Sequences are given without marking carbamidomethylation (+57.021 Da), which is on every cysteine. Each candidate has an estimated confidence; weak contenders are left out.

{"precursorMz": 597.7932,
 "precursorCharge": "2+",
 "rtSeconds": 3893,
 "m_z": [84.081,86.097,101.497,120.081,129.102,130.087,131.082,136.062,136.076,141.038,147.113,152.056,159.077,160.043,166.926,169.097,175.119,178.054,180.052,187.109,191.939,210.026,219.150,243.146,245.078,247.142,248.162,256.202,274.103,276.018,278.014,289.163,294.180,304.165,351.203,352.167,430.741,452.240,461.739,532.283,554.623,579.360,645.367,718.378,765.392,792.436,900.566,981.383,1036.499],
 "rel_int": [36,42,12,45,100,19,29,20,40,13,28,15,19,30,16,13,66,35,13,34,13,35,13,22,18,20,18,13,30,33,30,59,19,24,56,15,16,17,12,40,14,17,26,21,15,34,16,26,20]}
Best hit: SADEFIKDNR
Certainty: confident
Mods: none | Monoisotopic mass: 1193.5677 Da | Mass error: +3.5 ppm | Share of listed intensity explained: 35% | Bonds covered: 7 of 9 | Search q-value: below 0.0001 | Source protein: Putative glycosyltransferase TagX (tagX, Q99VX6) | Protein positions: 134-143 | Organism: Staphylococcus aureus | Neutral mass: 1193.572 Da | Residues whose order the peaks leave open: S1-A2, K7-D8
Annotation: y1 (175.12) | y2 (289.16) | imm. F (120.08) | imm. L/I (86.10) | y4 (532.28) | imm. K-NH3 (84.08) | y6 (792.44) | b3 (274.10) | a2 (131.08) | y5 (645.37) | y8 (1036.50) | b2 (159.08) | y7-H2O 2+ (452.24)

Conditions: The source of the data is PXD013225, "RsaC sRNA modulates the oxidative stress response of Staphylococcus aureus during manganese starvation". The sample is from Staphylococcus aureus. Conditions of this sample: material: cytoplasmic proteins; method: label-free nanoLC-MS/MS. enzyme=trypsin.